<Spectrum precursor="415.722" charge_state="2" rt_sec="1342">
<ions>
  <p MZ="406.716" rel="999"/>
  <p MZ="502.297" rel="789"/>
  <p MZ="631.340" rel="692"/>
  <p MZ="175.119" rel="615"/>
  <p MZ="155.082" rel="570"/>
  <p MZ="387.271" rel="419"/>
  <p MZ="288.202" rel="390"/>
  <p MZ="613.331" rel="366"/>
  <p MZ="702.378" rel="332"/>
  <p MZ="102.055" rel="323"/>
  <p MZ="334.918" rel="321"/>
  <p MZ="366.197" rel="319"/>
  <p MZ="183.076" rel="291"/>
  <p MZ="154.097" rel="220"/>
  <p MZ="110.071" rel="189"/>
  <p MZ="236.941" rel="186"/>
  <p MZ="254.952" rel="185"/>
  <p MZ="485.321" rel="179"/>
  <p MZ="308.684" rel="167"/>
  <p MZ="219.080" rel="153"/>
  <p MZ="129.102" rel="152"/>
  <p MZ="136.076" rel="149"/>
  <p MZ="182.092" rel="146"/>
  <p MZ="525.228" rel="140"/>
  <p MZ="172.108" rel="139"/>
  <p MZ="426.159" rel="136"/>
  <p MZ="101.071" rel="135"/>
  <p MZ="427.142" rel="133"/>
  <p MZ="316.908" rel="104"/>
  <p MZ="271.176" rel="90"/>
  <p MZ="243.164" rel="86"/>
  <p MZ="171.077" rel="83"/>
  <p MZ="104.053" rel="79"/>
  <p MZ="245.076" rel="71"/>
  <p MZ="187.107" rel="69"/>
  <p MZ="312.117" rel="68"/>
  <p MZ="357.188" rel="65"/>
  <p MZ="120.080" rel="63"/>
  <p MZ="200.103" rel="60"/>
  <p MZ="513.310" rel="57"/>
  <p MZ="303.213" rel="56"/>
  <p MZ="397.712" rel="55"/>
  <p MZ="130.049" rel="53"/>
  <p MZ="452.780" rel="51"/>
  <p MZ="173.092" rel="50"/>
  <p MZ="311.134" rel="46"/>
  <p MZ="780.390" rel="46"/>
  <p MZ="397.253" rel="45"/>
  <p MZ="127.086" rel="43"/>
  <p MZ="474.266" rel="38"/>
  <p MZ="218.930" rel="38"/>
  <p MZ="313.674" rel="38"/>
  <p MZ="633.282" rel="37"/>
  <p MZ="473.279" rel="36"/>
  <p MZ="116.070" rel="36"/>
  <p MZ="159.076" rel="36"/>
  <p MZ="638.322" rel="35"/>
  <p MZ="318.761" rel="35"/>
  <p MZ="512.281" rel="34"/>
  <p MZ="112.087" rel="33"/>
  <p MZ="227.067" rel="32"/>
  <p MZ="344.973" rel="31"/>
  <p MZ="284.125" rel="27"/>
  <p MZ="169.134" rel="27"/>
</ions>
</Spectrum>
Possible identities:
#1 QAEDVIR | confident
Modified residues: none; Elemental formula: C34H59N11O13; Matched intensity: 60%; From protein: Dermokine (DMKN, Q6E0U4); Position in protein: 116-122; Stretches of unproven order: none
Peak annotations:
ion	m/z
p-H2O++	406.716
y4	502.297
y5	631.340
y1	175.119
y3	387.271
y2	288.202
y5-H2O	613.331
y6	702.378
immonium E	102.055
b2-NH3	183.076
b2-H2O	182.092
b5-H2O	525.228
a2	172.108
b4-H2O	426.159
a1	101.071
b4-NH3	427.142
y2-NH3	271.176
internal ED	245.076
b3-NH3	312.117
b2	200.103
b3-H2O	311.134
immonium R-NH3	112.087
internal ED-H2O	227.067

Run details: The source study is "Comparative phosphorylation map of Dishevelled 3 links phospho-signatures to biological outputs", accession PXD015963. The sample was sourced from Homo sapiens. The protein sample was treated with trypsin for digestion. Instrument: LTQ Orbitrap Elite (fragmentation by HCD).